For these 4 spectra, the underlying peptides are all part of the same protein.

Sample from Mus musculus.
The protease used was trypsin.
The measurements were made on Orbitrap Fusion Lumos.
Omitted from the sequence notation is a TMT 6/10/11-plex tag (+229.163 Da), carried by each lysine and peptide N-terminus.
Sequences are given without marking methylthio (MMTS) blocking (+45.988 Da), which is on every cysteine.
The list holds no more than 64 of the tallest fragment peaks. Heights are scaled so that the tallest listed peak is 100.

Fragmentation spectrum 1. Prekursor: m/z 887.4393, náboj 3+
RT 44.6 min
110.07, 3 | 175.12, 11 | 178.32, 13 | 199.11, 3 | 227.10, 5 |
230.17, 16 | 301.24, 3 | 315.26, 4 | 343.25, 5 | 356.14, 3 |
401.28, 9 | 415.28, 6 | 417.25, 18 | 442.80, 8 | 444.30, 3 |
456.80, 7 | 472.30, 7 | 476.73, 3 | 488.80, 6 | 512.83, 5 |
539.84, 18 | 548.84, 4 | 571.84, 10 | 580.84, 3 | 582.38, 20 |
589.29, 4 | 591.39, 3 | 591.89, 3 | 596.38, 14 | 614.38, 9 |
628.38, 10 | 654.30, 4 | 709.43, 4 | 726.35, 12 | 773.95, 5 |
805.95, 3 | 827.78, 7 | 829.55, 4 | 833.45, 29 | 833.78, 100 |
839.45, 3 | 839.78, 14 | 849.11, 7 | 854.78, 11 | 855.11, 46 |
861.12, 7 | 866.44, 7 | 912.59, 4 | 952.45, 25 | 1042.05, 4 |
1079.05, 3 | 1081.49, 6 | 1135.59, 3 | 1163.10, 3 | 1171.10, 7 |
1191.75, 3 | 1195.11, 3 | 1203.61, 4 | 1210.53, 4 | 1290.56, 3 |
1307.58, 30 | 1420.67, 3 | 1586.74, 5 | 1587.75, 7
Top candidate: LEKM[+15.9949]PS[+79.9663]IPEEPEHGDLER - firm, 99%
Peak identities:
m/z 110.07: imm(H)
m/z 175.12: y1+
m/z 230.17: cleaved tag
m/z 315.26: a1+
m/z 343.25: b1+
m/z 356.14: internal-PEE
m/z 415.28: b3++
m/z 417.25: y3+
m/z 444.30: a2+
m/z 472.30: b2+
m/z 476.73: y8++
m/z 488.80: b4++
m/z 571.84: b6-H3PO4++
m/z 589.29: y5+
m/z 628.38: b7-H3PO4++
m/z 654.30: y11++
m/z 726.35: y6+
m/z 805.95: b10-H3PO4++
m/z 829.55: b3+
m/z 854.78: prec-H3PO4+++
m/z 912.59: b4-CH4SO+
m/z 952.45: y8+
m/z 1081.49: y9+
m/z 1210.53: y10+
m/z 1290.56: y11-NH3+
m/z 1307.58: y11+
m/z 1420.67: y12+
m/z 1586.74: y14-H3PO4+
m/z 1587.75: y14-H3PO4+ M+1

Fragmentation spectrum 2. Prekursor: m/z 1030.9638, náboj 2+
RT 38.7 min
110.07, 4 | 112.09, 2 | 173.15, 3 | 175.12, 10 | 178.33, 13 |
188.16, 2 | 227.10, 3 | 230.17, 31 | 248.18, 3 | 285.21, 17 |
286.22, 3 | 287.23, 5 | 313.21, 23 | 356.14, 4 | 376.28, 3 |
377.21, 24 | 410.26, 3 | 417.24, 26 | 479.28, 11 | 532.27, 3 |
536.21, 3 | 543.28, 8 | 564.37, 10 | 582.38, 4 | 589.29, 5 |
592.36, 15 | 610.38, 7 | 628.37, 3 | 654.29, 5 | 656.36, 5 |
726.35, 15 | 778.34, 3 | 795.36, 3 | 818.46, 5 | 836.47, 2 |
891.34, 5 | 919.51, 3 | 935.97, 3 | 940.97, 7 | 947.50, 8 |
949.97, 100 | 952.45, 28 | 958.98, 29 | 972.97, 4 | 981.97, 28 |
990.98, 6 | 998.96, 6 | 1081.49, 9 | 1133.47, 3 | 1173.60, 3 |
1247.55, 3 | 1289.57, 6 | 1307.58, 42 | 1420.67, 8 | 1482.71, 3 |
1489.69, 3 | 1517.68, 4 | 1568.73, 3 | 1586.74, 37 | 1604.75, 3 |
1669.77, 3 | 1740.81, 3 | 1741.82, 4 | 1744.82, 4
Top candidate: M[+15.9949]PS[+79.9663]IPEEPEHGDLER - firm, 99%
Peak identities:
m/z 110.07: imm(H)
m/z 112.09: imm(R-NH3)
m/z 175.12: y1+
m/z 227.10: internal-PE
m/z 230.17: cleaved tag
m/z 356.14: internal-PEE
m/z 377.21: b1+
m/z 410.26: b2-CH4SO+
m/z 417.24: y3+
m/z 532.27: y4+
m/z 536.21: internal-PEHGD
m/z 543.28: b3-H3PO4+
m/z 589.29: y5+
m/z 654.29: y11++
m/z 656.36: b4-H3PO4+
m/z 726.35: y6+
m/z 952.45: y8+
m/z 981.97: prec-H3PO4++
m/z 998.96: prec-CH4SO++
m/z 1081.49: y9+
m/z 1289.57: y11-H2O+
m/z 1307.58: y11+
m/z 1420.67: y12+
m/z 1489.69: y13-H3PO4+
m/z 1586.74: y14-H3PO4+

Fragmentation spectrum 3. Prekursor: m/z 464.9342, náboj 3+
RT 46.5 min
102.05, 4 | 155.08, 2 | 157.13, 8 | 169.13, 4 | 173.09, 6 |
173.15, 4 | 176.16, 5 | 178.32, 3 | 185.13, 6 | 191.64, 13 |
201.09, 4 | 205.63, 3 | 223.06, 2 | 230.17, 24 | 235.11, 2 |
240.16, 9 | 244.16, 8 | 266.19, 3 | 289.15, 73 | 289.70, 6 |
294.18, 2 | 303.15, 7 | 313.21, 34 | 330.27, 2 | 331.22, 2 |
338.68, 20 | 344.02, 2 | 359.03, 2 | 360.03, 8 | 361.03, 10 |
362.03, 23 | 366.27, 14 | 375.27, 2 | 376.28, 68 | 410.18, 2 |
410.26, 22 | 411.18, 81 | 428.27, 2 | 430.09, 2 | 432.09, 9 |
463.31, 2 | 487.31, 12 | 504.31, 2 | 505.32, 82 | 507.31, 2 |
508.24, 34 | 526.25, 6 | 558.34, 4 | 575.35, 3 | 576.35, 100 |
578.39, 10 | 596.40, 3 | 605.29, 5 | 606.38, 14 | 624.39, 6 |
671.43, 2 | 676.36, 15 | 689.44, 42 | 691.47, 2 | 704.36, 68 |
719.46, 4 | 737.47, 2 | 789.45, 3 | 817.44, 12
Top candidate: T[+79.9663]PPVLAEK - firm, 99%
Peak identities:
m/z 102.05: imm(E)
m/z 157.13: internal-LA-CO
m/z 173.09: internal-AE-CO
m/z 185.13: internal-LA
m/z 201.09: internal-AE
m/z 230.17: cleaved tag
m/z 244.16: y2-H2O++
m/z 294.18: internal-PPV
m/z 376.28: y1+
m/z 410.26: b2-H3PO4+
m/z 411.18: b1+
m/z 487.31: y2-H2O+
m/z 505.32: y2+
m/z 507.31: b3-H3PO4+
m/z 508.24: b2+
m/z 558.34: y3-H2O+
m/z 576.35: y3+
m/z 605.29: b3+
m/z 606.38: b4-H3PO4+
m/z 671.43: y4-H2O+
m/z 676.36: a4+
m/z 689.44: y4+
m/z 704.36: b4+
m/z 719.46: b5-H3PO4+
m/z 789.45: a5+
m/z 817.44: b5+

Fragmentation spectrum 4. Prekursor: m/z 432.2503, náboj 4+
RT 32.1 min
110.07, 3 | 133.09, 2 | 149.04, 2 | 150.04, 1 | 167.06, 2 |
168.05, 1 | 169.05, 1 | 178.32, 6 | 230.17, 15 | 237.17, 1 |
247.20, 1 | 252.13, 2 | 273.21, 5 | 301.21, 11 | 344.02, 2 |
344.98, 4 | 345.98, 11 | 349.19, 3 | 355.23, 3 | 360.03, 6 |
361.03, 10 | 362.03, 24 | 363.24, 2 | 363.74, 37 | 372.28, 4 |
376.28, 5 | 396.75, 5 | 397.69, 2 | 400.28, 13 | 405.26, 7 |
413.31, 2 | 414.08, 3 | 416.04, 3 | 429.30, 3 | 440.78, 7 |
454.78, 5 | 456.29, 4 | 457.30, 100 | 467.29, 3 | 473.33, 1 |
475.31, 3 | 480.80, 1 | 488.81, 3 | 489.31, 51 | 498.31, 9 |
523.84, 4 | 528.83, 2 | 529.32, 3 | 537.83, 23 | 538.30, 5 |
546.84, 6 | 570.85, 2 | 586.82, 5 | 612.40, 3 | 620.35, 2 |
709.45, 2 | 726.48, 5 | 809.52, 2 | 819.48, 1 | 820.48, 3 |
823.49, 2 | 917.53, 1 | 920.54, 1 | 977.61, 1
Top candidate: AVGPPPAT[+79.9663]PPRK - firm, 99%
Peak identities:
m/z 230.17: cleaved tag
m/z 252.13: internal-GPP
m/z 273.21: a1+
m/z 301.21: b1+
m/z 349.19: internal-GPPP
m/z 355.23: y4-NH3++
m/z 363.74: y4++
m/z 372.28: a2+
m/z 376.28: y1+
m/z 400.28: b2+
m/z 405.26: y5-H3PO4++
m/z 429.30: a3+
m/z 440.78: y6-H3PO4++
m/z 457.30: b3+
m/z 489.31: y7-H3PO4++
m/z 537.83: y8-H3PO4++
m/z 538.30: y7++
m/z 586.82: y8++
m/z 612.40: y3-NH3+
m/z 709.45: y4-NH3+
m/z 726.48: y4+
m/z 809.52: y5-H3PO4+
m/z 977.61: y7-H3PO4+

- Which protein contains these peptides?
  Striated muscle-specific serine/threonine-protein kinase (Speg, Q62407).